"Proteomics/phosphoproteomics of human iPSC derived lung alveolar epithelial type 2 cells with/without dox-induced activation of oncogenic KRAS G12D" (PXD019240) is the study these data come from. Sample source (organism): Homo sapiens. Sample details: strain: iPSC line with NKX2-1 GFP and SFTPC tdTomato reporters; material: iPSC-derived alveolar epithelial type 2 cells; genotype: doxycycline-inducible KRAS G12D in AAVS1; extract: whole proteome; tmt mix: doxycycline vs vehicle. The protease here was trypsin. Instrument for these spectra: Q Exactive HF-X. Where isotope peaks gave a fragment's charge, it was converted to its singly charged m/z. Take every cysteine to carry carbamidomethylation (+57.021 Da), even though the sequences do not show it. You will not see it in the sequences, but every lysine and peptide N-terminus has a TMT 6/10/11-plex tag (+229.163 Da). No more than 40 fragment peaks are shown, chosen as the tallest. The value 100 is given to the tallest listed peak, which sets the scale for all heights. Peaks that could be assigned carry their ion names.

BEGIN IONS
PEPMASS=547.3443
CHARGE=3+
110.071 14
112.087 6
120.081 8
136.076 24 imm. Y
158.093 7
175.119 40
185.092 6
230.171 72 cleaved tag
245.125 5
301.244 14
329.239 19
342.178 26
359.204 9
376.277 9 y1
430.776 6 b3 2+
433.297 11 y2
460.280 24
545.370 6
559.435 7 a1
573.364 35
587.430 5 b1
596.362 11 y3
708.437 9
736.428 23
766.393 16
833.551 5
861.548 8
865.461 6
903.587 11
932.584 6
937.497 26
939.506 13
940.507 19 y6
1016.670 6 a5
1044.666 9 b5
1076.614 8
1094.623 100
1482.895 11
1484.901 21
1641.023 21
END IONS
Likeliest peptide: KLCALYGK
Estimated probability: 0.90
Mods: only the fixed ones; Formula: C67[13C]12H133N14[15N]3O17S; Theoretical neutral mass: 1639.0100 Da; Precursor mass error: +0.7 ppm; Share of listed intensity explained: 26%; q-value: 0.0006; Protein's organism: Homo sapiens